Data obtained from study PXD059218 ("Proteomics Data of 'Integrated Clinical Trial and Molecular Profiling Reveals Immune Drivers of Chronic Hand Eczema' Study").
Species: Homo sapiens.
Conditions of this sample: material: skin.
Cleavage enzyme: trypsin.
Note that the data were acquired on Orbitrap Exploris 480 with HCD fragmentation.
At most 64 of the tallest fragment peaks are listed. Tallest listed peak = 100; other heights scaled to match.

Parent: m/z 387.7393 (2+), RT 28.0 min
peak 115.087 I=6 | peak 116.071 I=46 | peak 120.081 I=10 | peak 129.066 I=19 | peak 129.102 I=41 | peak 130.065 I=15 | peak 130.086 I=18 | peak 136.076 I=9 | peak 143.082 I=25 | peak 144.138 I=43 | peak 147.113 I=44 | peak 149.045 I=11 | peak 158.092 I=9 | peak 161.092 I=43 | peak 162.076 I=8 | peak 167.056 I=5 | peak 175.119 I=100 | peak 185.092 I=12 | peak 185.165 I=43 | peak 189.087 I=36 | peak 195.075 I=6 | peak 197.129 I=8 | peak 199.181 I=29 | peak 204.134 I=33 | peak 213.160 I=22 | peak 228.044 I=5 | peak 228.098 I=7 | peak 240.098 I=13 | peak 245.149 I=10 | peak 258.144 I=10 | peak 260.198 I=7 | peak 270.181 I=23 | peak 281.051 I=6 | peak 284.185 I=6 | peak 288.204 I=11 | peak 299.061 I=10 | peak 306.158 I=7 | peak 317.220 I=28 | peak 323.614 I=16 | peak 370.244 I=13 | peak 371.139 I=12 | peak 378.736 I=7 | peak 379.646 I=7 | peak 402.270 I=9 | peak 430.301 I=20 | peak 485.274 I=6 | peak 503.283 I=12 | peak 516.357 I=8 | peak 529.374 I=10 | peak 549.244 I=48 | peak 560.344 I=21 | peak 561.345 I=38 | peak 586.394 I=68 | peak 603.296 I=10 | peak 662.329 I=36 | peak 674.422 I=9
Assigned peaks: y1 +K (147.113); y2 +G (204.134); y3 +L (317.220); y4 +I (430.301); y5 +V (529.374); y6 +G (586.394); b2 +ST (189.087); y1-H2O (129.102); y1-NH3 (130.086); b3-H2O (228.098); a2 (161.092); precursor-H2O^2 (378.736); int. TGV (258.144); int. GVI (270.181)
Proposed peptide: STGVILGK - 0.99
Mods: none | Monoisotopic mass: 773.4647 Da | Precursor mass error: -0.8 ppm | Bond coverage: 6 of 7 | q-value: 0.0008 | Taxon: Homo sapiens | Neutral mass: 773.464 Da